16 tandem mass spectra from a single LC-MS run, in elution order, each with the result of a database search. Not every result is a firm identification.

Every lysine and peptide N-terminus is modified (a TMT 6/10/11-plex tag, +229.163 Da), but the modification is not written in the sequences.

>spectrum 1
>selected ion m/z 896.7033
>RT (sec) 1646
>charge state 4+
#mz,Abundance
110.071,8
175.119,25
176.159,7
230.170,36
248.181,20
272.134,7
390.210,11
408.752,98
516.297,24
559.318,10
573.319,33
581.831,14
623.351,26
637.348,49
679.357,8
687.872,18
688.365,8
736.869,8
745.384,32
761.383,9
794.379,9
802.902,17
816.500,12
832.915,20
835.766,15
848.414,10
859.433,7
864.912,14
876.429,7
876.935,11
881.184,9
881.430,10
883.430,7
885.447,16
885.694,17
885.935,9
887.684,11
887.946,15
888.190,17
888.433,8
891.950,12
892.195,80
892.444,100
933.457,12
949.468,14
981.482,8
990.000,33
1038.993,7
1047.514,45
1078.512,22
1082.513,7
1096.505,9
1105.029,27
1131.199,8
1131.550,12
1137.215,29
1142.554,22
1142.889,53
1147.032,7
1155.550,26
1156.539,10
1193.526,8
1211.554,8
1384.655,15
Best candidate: KNDTNNQTN(+0.98)DLNSNKDETSGSQVTNR as its M+1 isotope
Probability: 90%
PTMs: deamidation on N9
Chemical formula: C135[13C]12H243N42[15N]3O58
Share of listed intensity explained: 69%
Order not fixed by the main ion series: K1-D3, T4-N5, N14-K15, G20-V23, T24-N25
Interpreted peaks:
mz,ion
175.12,y1+
230.17,whole tag
272.13,y2-NH3+
390.21,y3+
408.75,b3++
516.30,b5++
573.32,b6++
637.35,b7++
679.36,b8-NH3++
687.87,b8++
736.87,b9-NH3++
745.38,b9++
761.38,y7+
794.38,b10-NH3++
802.90,b10++
816.50,b3+
832.92,y13++
835.77,b16+++
848.41,y8+
859.43,b11++
876.43,y14++
876.94,y14++ isotope
891.95,parent-H2O++++
892.20,parent-NH3++++
892.44,parent-NH3++++ isotope
933.46,y15++
949.47,y9+
981.48,y16-NH3++
990.00,y16++
1038.99,y17-NH3++
1047.51,y17++
1078.51,y10+
1096.51,y18-NH3++
1105.03,y18++
1147.03,y19-NH3++
1155.55,y19++
1193.53,y11+

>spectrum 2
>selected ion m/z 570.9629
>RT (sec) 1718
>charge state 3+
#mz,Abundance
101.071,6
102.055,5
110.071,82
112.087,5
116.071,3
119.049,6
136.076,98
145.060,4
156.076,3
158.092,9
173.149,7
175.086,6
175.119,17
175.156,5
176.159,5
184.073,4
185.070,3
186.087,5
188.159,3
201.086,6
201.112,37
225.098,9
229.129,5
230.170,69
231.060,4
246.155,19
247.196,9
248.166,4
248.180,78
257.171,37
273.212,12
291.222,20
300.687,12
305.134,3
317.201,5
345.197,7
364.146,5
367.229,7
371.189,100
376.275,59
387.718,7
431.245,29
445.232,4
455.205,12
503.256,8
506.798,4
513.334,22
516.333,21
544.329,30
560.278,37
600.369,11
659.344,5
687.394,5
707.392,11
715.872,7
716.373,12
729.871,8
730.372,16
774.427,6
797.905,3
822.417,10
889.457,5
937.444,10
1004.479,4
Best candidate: SNIYN(+0.98)N(+0.98)SSSHK
Probability: 99%
PTMs: deamidation on N5 and deamidation on N6
Chemical formula: C67[13C]8H117N17[15N]2O26
Share of listed intensity explained: 51%
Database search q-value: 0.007
Order not fixed by the main ion series: none
Interpreted peaks:
mz,ion
110.07,imm H
136.08,imm Y
225.10,internal-SH
230.17,whole tag
231.06,internal-N(+0.98)N(+0.98)
257.17,y2++
300.69,y3++
317.20,b1+
376.28,y1+
387.72,y5++
431.25,b2+
445.23,y6++
513.33,y2+
516.33,a3+
544.33,b3+
600.37,y3+
687.39,y4+
707.39,b4+
774.43,y5+
822.42,b5+
889.46,y6+
937.44,b6+
1004.48,y7+

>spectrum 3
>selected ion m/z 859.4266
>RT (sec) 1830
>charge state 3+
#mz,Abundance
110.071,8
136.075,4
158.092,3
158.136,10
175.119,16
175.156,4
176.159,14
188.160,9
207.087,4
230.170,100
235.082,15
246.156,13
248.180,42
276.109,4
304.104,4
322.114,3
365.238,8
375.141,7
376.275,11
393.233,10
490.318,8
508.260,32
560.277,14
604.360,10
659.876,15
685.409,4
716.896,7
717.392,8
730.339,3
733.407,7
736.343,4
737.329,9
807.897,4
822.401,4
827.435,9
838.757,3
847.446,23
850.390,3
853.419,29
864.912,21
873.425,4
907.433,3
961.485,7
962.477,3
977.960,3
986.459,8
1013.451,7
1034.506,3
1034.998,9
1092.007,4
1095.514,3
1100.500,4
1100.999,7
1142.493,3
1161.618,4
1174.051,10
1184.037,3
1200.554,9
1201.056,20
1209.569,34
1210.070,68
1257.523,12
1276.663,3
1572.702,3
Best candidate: YDNNNYEN(+0.98)KNNENNK as its M+1 isotope
Probability: 90%
PTMs: deamidation on N8
Chemical formula: C100[13C]12H170N27[15N]3O39
Share of listed intensity explained: 47%
Order not fixed by the main ion series: none
Interpreted peaks:
mz,ion
136.08,imm Y
230.17,whole tag
365.24,a1+
376.28,y1+
393.23,b1+
490.32,y2+
508.26,b2+
604.36,y3+
659.88,y7++
717.39,y8++
733.41,y4+
736.34,b4+
807.90,b9++
847.45,y5+
850.39,b5+
853.42,parent-NH3+++
864.91,b10++
961.49,y6+
986.46,b12++
1013.45,b6+
1034.51,y13++
1100.50,b14++
1101.00,b14++ isotope
1142.49,b7+
1257.52,b8+

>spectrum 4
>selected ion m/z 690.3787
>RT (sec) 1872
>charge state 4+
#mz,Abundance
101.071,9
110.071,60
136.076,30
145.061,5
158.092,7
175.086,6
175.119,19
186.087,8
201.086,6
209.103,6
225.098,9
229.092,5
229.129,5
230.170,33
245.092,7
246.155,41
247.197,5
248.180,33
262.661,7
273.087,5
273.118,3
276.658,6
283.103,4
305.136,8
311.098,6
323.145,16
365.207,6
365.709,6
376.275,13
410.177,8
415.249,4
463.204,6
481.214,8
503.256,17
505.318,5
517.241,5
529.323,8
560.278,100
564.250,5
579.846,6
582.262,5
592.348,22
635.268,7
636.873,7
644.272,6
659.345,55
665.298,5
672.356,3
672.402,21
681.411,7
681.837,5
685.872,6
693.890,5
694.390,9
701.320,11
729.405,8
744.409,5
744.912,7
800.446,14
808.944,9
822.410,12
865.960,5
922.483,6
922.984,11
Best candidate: IKNNETNNTQNNIAHSEK as its M+2 isotope
Probability: 65%
Competing matches: IKNNETNNTQN(+0.98)NIAHSEK as its M+1 isotope 15%; IKNNETNN(+0.98)TQNNIAHSEK as its M+1 isotope 5%
Either deamidation, or the instrument picked a heavier isotope.
Interpreted peaks for the first candidate:
mz,ion
101.07,imm Q
110.07,imm H
230.17,whole tag
365.21,y4++
365.71,y4++ isotope
376.28,y1+
505.32,y2+
529.32,b5++
579.85,b6++
592.35,y3+
636.87,b7++
693.89,b8++
694.39,b8++ isotope
729.41,y4+
744.41,b9++
744.91,b9++ isotope
800.45,y5+
922.48,b12++
922.98,b12++ isotope

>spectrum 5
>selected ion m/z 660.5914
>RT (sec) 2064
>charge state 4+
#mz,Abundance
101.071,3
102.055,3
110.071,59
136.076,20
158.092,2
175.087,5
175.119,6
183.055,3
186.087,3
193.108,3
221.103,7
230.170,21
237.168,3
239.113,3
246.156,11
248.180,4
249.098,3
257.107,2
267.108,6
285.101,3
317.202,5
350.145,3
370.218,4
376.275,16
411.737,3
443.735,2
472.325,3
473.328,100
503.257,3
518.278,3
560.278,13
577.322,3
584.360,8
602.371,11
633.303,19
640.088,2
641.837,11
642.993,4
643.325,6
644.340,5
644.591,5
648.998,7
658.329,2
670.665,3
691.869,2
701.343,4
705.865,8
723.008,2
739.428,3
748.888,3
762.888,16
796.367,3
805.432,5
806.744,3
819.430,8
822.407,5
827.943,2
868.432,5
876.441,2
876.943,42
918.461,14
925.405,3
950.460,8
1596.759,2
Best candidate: SSNDYEKQNIDM(+15.99)HEPK as its M+1 isotope
Probability: 99%
PTMs: oxidation on M12
Chemical formula: C104[13C]12H183N26[15N]3O38S
Share of listed intensity explained: 75%
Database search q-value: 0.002
Order not fixed by the main ion series: S2-N3
Interpreted peaks:
mz,ion
101.07,imm Q
102.06,imm E
110.07,imm H
136.08,imm Y
230.17,whole tag
237.17,y2++
239.11,internal-HE-CO
249.10,internal-HE-H2O
257.11,internal-M(+15.99)H-CO
267.11,internal-HE
285.10,internal-M(+15.99)H
317.20,b1+
370.22,y4++
376.28,y1+
411.74,y5-CH4SO++
443.74,y5++
473.33,y2+
518.28,b3+
584.36,y3-H2O+
602.37,y3+
633.30,b4+
641.84,b7++
644.34,parent-CH4SO++++
644.59,parent-CH4SO++++ isotope
705.87,b8++
739.43,y4+
762.89,b9++
796.37,b5+
819.43,b10++
868.43,b11-NH3++
876.94,b11++
925.41,b6+
950.46,b12++

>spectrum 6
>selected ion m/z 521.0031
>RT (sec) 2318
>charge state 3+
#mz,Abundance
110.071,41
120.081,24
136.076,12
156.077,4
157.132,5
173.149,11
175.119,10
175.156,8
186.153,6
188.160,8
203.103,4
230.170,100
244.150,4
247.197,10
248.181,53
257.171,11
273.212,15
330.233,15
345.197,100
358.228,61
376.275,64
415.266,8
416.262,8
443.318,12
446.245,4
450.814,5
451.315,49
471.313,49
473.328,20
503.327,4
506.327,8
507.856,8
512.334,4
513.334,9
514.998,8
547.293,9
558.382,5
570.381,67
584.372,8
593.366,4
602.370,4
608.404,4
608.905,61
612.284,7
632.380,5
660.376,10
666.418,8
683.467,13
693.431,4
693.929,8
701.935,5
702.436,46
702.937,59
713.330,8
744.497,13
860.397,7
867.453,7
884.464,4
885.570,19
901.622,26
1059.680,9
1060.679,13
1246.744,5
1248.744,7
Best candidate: N(+0.98)TTIPAKK
Probability: 98%
PTMs: deamidation on N1
Chemical formula: C62[13C]12H128N13[15N]3O19
Share of listed intensity explained: 38%
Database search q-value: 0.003
Order not fixed by the main ion series: P5-K7
Interpreted peaks:
mz,ion
230.17,whole tag
345.20,b1+
376.28,y1+
446.25,b2+
451.32,y4++
507.86,y5++
515.00,parent-H2O+++
547.29,b3+
558.38,y6++
593.37,b7++
608.91,y7++
632.38,a4+
660.38,b4+
901.62,y4+

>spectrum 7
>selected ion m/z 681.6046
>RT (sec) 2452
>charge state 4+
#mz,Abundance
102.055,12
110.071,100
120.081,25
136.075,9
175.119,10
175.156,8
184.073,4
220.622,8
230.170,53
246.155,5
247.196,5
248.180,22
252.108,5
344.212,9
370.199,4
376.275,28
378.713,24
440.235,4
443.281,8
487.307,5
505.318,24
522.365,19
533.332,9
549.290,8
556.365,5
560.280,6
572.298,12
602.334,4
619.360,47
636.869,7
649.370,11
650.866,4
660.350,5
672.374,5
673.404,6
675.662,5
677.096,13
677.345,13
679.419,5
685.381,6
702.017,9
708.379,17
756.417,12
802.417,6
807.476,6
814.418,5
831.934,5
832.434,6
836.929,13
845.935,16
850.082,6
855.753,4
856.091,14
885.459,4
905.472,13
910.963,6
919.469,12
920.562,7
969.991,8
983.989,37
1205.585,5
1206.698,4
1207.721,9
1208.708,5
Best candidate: NNNIEEKDTSSFEHNEK as its M+1 isotope
Probability: 99%
PTMs: only the fixed ones
Chemical formula: C107[13C]12H187N28[15N]3O41
Share of listed intensity explained: 67%
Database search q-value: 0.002
Order not fixed by the main ion series: E6-K7, T9-S10
Interpreted peaks:
mz,ion
102.06,imm E
110.07,imm H
120.08,imm F
230.17,whole tag
252.11,internal-HN
344.21,b1+
370.20,y4-NH3++
376.28,y1+
378.71,y4++
487.31,y2-H2O+
505.32,y2+
560.28,y7++
572.30,b3+
602.33,y3-NH3+
619.36,y3+
650.87,b7++
677.10,parent-NH3++++
677.35,parent-NH3++++ isotope
685.38,b4+
702.02,b14+++
708.38,b8++
756.42,y4+
802.42,b10++
814.42,b5+
836.93,b11-H2O++
845.94,b11++
885.46,y5+
910.96,b12-NH3++
919.47,b12++
983.99,b13++

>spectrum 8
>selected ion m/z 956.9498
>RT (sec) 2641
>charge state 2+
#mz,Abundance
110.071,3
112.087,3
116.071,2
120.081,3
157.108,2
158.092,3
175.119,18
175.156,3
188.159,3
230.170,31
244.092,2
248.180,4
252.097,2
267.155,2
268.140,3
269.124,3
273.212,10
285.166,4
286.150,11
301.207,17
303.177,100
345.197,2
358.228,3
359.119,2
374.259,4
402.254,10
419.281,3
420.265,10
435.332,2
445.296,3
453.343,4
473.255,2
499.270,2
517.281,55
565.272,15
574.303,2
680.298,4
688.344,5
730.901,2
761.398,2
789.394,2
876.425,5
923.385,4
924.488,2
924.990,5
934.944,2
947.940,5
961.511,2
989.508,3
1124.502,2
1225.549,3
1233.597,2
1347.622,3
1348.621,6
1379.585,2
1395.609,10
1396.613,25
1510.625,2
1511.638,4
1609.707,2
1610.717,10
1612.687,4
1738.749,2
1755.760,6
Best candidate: ATN(+0.98)GNTSLGGEDFDQR as its M+1 isotope
Probability: 90%
PTMs: deamidation on N3
Chemical formula: C75[13C]4H123N22[15N]O32
Share of listed intensity explained: 82%
Order not fixed by the main ion series: G9-E11, F13-D14
Interpreted peaks:
mz,ion
112.09,imm R-NH3
120.08,imm F
157.11,y1-H2O+
158.09,y1-NH3+
175.12,y1+
230.17,whole tag
244.09,internal-DQ
273.21,a1+
285.17,y2-H2O+
286.15,y2-NH3+
301.21,b1+
303.18,y2+
359.12,internal-GGED
374.26,a2+
402.25,b2+
499.27,b3-H2O+
517.28,b3+
565.27,y4+
574.30,b4+
680.30,y5+
688.34,b5+
761.40,a6+
789.39,b6+
876.43,b7+
923.39,y8+
947.94,parent-NH3++
961.51,a8+
989.51,b8+
1347.62,b12+
1348.62,b12+ isotope
1395.61,y13+
1396.61,y13+ isotope
1510.63,y14+
1511.64,y14+ isotope
1609.71,b14+
1610.72,b14+ isotope

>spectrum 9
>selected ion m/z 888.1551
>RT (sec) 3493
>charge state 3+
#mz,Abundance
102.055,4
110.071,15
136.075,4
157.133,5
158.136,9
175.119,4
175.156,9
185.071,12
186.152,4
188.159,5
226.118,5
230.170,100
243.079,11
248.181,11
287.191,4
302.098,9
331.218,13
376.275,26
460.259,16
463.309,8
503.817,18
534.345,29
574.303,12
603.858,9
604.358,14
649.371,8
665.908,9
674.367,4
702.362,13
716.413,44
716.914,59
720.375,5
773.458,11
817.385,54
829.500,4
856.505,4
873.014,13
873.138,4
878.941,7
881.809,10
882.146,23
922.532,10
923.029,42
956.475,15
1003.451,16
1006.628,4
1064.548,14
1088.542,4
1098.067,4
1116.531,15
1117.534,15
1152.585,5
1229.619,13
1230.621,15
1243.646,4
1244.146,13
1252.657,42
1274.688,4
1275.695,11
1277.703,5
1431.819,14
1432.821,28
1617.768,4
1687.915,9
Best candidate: TENQN(+0.98)GELLPQAEKDASK as its M+2 isotope
Probability: 90%
PTMs: deamidation on N5
Chemical formula: C105[13C]12H193N26[15N]3O40
Share of listed intensity explained: 70%
Order not fixed by the main ion series: G6-E7, P10-Q11, A12-E13
Interpreted peaks:
mz,ion
102.06,imm E
230.17,whole tag
302.10,internal-N(+0.98)GE
331.22,b1+
376.28,y1+
460.26,b2+
463.31,y2+
503.82,y5++
534.35,y3+
574.30,b3+
603.86,y7++
604.36,y7++ isotope
649.37,y4+
674.37,a4+
702.36,b4+
716.41,y9++
716.91,y9++ isotope
817.39,b5+
829.50,y11++
881.81,parent-NH3+++
882.15,parent-NH3+++ isotope
922.53,y13++
923.03,y13++ isotope
1003.45,b7+
1006.63,y5+
1088.54,a8+
1116.53,b8+
1117.53,b8+ isotope
1229.62,b9+
1230.62,b9+ isotope
1431.82,y9+
1432.82,y9+ isotope

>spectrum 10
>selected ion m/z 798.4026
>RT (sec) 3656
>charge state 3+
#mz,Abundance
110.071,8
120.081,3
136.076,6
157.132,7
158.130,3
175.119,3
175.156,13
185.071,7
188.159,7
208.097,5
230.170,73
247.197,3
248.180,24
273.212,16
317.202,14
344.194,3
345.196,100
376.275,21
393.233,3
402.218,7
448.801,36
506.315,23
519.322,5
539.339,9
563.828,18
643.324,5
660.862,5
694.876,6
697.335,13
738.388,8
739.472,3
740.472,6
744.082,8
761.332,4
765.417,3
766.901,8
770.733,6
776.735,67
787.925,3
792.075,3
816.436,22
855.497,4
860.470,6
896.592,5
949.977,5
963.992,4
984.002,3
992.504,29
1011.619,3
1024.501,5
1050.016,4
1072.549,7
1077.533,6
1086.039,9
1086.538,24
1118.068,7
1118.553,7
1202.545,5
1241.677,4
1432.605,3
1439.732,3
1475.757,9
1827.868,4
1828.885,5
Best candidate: N(+0.98)GPM(+15.99)DGVSFDDDKYK as its M+1 isotope
Probability: 90%
PTMs: deamidation on N1 and oxidation on M4
Chemical formula: C96[13C]12H165N20[15N]3O35S
Share of listed intensity explained: 65%
Order not fixed by the main ion series: P3-D5
Interpreted peaks:
mz,ion
120.08,imm F
136.08,imm Y
230.17,whole tag
317.20,a1+
345.20,b1+
376.28,y1+
402.22,b2+
448.80,y3++
506.32,y4++
539.34,y2+
563.83,y5++
694.88,y7++
697.34,b5-CH4SO+
738.39,y8++
761.33,b5+
776.74,parent-CH4SO+++
787.93,y9++
816.44,y10++
896.59,y3+
992.50,y14-CH4SO++
1011.62,y4+
1024.50,y14++
1202.55,b10-CH4SO+
1241.68,y6+
1432.61,b12-CH4SO+

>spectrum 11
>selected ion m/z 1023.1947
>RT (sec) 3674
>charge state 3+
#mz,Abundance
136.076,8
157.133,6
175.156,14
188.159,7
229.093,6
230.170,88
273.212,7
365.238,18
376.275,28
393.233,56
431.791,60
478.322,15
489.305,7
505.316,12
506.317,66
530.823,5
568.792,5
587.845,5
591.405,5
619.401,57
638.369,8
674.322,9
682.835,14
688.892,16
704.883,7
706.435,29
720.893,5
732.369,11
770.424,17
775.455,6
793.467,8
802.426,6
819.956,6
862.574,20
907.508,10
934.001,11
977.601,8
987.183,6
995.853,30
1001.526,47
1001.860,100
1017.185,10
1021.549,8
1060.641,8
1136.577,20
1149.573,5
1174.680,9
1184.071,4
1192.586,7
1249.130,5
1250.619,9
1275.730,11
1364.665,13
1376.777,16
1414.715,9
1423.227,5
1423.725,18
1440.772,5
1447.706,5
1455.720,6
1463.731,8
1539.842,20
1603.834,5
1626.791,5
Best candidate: YIISSNNDNNVYTTNM(+15.99)DKEK as its M+1 isotope
Probability: 99%
PTMs: oxidation on M16
Chemical formula: C123[13C]12H215N30[15N]3O45S
Share of listed intensity explained: 80%
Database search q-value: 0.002
Order not fixed by the main ion series: T13-M16
Interpreted peaks:
mz,ion
136.08,imm Y
229.09,internal-NN
230.17,whole tag
365.24,a1+
376.28,y1+
393.23,b1+
431.79,y3++
478.32,a2+
489.31,y4++
505.32,y2+
506.32,b2+
591.41,a3+
619.40,b3+
688.89,y8-CH4SO++
706.44,b4+
720.89,y8++
770.42,y9-CH4SO++
775.46,b5-H2O+
793.47,b5+
802.43,y9++
862.57,y3+
907.51,b6+
977.60,y4+
1001.53,parent-CH4SO+++
1001.86,parent-CH4SO+++ isotope
1017.19,parent-NH3+++
1021.55,b7+
1060.64,y5-CH4SO+
1136.58,b8+
1174.68,y6-CH4SO+
1250.62,b9+
1275.73,y7-CH4SO+
1364.67,b10+
1376.78,y8-CH4SO+
1440.77,y8+
1463.73,b11+
1539.84,y9-CH4SO+
1603.83,y9+
1626.79,b12+

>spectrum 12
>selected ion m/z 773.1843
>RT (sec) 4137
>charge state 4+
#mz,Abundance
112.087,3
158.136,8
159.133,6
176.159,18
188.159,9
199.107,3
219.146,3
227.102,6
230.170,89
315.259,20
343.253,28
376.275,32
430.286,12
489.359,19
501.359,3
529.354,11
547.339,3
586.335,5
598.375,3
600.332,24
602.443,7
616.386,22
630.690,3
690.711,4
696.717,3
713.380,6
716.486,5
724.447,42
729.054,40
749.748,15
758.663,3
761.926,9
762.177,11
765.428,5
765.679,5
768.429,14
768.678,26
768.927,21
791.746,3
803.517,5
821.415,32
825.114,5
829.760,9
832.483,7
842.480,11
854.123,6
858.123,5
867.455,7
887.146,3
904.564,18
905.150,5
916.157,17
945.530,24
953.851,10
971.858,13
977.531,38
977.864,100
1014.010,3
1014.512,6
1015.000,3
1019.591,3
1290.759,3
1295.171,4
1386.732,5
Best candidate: ISVSPENSRPETDAKDTSNLLK as its M+1 isotope
Probability: 99%
PTMs: only the fixed ones
Chemical formula: C124[13C]12H229N32[15N]3O45
Share of listed intensity explained: 69%
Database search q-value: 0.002
Order not fixed by the main ion series: P5-E6, N7-R9, P10-E11, T12-D13, A14-K15
Interpreted peaks:
mz,ion
112.09,imm R-NH3
199.11,internal-PE-CO
227.10,internal-PE
230.17,whole tag
315.26,a1+
343.25,b1+
376.28,y1+
430.29,b2+
489.36,y2+
501.36,a3+
529.35,b3+
598.38,b4-H2O+
600.33,b9++
602.44,y3+
616.39,b4+
630.69,y13+++
690.71,b15+++
713.38,b11++
716.49,y4+
724.45,y9++
729.05,b16+++
749.75,y16+++
768.43,parent-H2O++++
768.68,parent-NH3++++
768.93,parent-NH3++++ isotope
791.75,b18+++
803.52,y5+
821.42,b13++
825.11,y18+++
829.76,b19+++
832.48,y11++
842.48,b6+
854.12,y19+++
867.46,b20+++
887.15,y20+++
904.56,y6+
905.15,b21+++
916.16,y21+++
945.53,y13++
1019.59,y7+

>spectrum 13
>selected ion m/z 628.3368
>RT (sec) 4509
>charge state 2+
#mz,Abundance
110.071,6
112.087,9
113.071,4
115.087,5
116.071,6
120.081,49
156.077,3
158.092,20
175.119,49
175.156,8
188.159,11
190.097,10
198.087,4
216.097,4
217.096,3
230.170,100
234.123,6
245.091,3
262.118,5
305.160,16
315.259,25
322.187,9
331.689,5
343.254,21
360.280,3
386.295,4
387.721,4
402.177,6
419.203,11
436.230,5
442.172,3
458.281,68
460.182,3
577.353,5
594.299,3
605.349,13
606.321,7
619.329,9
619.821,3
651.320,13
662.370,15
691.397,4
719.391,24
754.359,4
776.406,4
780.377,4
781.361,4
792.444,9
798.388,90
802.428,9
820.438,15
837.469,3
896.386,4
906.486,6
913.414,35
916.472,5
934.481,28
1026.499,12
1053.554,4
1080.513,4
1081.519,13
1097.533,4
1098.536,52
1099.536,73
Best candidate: IDFGGTNFR
Probability: 99%
PTMs: only the fixed ones
Chemical formula: C54[13C]4H87N14[15N]O16
Share of listed intensity explained: 72%
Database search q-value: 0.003
Order not fixed by the main ion series: none
Interpreted peaks:
mz,ion
112.09,imm R-NH3
120.08,imm F
158.09,y1-NH3+
175.12,y1+
198.09,internal-TN-H2O
216.10,internal-TN
230.17,whole tag
234.12,internal-NF-CO
262.12,internal-NF
305.16,y2-NH3+
315.26,a1+
322.19,y2+
343.25,b1+
419.20,y3-NH3+
436.23,y3+
458.28,b2+
577.35,a3+
594.30,y5+
605.35,b3+
619.33,parent-H2O++
619.82,parent-NH3++
651.32,y6+
662.37,b4+
691.40,a5+
719.39,b5+
780.38,y7-H2O+
781.36,y7-NH3+
792.44,a6+
798.39,y7+
802.43,b6-H2O+
820.44,b6+
896.39,y8-NH3+
906.49,a7+
913.41,y8+
916.47,b7-H2O+
934.48,b7+

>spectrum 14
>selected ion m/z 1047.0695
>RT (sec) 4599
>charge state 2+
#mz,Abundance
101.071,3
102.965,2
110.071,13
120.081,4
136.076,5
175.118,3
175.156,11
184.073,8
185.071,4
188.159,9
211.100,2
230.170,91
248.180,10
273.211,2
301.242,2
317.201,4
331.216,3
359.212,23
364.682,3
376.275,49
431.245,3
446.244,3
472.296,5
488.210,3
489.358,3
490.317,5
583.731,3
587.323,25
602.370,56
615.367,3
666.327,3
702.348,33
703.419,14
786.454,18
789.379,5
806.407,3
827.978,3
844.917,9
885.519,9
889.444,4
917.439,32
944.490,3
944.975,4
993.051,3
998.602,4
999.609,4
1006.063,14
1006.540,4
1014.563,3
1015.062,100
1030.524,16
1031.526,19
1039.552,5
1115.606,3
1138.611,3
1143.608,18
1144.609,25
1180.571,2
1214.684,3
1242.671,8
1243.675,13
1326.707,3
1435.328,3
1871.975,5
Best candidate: ELDDSQIIVM(+15.99)TPEK as its M+1 isotope
Probability: 99%
PTMs: oxidation on M10
Chemical formula: C85[13C]8H156N18[15N]2O31S
Share of listed intensity explained: 78%
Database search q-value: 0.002
Order not fixed by the main ion series: P12-E13
Interpreted peaks:
mz,ion
101.07,imm Q
230.17,whole tag
331.22,a1+
359.21,b1+
376.28,y1+
472.30,b2+
587.32,b3+
602.37,y3+
702.35,b4+
703.42,y4+
786.45,y5-CH4SO+
789.38,b5+
885.52,y6-CH4SO+
889.44,a6+
917.44,b6+
998.60,y7-CH4SO+
999.61,y7-CH4SO+ isotope
1014.56,parent-CH4SO++
1015.06,parent-CH4SO++ isotope
1030.52,b7+
1031.53,b7+ isotope
1115.61,a8+
1143.61,b8+
1144.61,b8+ isotope
1214.68,a9+
1242.67,b9+
1243.68,b9+ isotope

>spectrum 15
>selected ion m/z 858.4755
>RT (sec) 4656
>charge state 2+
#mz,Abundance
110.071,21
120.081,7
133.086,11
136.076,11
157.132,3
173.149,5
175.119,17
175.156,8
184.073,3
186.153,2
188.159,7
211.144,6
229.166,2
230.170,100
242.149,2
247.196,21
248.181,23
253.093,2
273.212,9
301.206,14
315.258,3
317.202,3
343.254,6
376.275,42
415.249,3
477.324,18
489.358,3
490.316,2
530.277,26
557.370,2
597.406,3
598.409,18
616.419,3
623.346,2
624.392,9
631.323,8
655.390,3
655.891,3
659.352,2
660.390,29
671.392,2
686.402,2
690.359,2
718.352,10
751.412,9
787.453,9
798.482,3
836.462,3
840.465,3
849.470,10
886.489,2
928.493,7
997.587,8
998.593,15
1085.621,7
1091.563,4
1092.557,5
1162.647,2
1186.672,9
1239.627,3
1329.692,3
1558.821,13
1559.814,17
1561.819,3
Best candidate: ANDTSPLYFTK as its M+1 isotope
Probability: 99%
PTMs: only the fixed ones
Chemical formula: C73[13C]8H125N15[15N]2O23
Share of listed intensity explained: 52%
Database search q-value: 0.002
Order not fixed by the main ion series: P6-L7
Interpreted peaks:
mz,ion
120.08,imm F
136.08,imm Y
230.17,whole tag
273.21,a1+
301.21,b1+
376.28,y1+
415.25,b2+
477.32,y2+
530.28,b3+
624.39,y3+
631.32,b4+
690.36,a5+
718.35,b5+
787.45,y4+
849.47,parent-NH3++
928.49,b7+
997.59,y6+
998.59,y6+ isotope
1091.56,b8+
1092.56,b8+ isotope

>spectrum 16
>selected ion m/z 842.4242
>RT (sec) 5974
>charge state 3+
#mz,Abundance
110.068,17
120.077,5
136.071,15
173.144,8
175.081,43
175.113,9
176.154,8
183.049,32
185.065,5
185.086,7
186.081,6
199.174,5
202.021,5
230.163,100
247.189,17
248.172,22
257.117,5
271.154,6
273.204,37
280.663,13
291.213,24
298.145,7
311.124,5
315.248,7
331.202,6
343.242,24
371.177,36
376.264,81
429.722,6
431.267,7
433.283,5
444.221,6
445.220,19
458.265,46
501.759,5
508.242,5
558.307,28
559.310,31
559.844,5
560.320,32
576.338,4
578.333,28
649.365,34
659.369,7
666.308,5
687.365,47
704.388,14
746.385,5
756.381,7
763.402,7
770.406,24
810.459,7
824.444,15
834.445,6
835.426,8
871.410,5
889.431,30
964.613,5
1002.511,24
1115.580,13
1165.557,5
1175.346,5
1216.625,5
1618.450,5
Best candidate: FFYDSLNLEYDYAYNK as its M+2 isotope
Probability: 40%
Interpreted peaks:
mz,ion
501.76,y6++
659.37,a3+
687.37,b3+
871.41,b5-H2O+
889.43,b5+
1002.51,b6+
1165.56,y7+

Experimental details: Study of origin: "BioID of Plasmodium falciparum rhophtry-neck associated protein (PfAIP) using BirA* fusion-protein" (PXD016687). In terms of species, the sample is from Plasmodium falciparum. The sample was digested using trypsin.